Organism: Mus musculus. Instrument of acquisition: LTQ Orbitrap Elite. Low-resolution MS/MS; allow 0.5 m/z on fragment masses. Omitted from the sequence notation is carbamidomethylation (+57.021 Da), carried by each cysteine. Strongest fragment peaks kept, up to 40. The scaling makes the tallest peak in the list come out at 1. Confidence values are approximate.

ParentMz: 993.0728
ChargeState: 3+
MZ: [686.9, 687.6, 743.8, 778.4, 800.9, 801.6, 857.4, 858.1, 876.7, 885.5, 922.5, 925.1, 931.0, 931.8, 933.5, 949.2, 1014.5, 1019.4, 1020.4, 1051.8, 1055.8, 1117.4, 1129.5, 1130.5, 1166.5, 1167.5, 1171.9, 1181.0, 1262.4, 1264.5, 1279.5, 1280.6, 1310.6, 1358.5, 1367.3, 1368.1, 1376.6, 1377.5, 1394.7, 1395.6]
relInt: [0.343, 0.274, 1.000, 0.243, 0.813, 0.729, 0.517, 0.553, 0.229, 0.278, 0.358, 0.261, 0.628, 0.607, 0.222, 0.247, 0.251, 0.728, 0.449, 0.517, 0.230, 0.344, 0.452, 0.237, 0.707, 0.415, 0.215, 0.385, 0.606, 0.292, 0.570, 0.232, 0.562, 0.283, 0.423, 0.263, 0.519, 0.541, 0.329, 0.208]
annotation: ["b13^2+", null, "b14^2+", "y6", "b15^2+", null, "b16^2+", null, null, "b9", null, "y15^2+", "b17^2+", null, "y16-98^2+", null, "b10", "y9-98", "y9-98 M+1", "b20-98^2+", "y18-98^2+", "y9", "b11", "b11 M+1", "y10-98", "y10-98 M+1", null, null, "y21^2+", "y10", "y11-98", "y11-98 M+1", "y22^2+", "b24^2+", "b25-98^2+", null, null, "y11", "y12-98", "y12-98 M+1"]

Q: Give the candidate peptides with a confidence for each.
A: {"KGATPAEDDEDKDIDLFGS[Phospho]DEEEEDK": "99%"}

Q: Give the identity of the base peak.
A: The ion observed at m/z 743.8 is b14^2+. It represents the first 14 residues (KGATPAEDDEDKDI), charge 2+.

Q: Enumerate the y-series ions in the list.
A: y6, y9, y10, y11, y15, y21 and y22.

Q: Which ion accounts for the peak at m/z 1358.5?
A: The signal at m/z 1358.5 is annotated b24^2+: the first 24 residues (KGATPAEDDEDKDIDLFGSDEEEE), charge 2+.